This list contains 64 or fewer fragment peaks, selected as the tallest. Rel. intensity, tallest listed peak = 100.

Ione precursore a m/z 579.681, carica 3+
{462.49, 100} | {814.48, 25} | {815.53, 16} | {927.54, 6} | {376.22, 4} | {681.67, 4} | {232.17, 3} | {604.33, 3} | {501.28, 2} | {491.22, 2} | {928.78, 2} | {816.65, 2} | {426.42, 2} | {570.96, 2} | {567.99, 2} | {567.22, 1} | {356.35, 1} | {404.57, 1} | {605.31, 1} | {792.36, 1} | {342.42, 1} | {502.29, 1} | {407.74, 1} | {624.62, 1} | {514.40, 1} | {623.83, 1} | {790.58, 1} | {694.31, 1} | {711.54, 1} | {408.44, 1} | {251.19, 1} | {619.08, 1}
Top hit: (+229.16)-RDPLPDPLLDK(+229.16)
Match confidence: very strong
Modified residues: a TMT 6/10/11-plex tag on the N-terminus and a TMT 6/10/11-plex tag on K11; Observed mass: 1736.021 Da; Peptide ends: one end was not made by the enzyme; Order taken from the database: R1-D2, P3-D6, P7-L8
Explained peaks: 376.22 [y1], 462.49 [b6(2+)], 491.22 [y2], 501.28 [b2], 604.33 [y3], 605.31 [y3+i], 681.67 [b10(2+)], 814.48 [y5], 815.53 [y5+i]

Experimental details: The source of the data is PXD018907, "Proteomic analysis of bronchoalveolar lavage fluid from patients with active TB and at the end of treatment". Species: Homo sapiens. Enzyme: trypsin. The spectra come from Orbitrap Fusion Lumos, and fragmentation was by CID. Fragment tolerance: 0.5 m/z.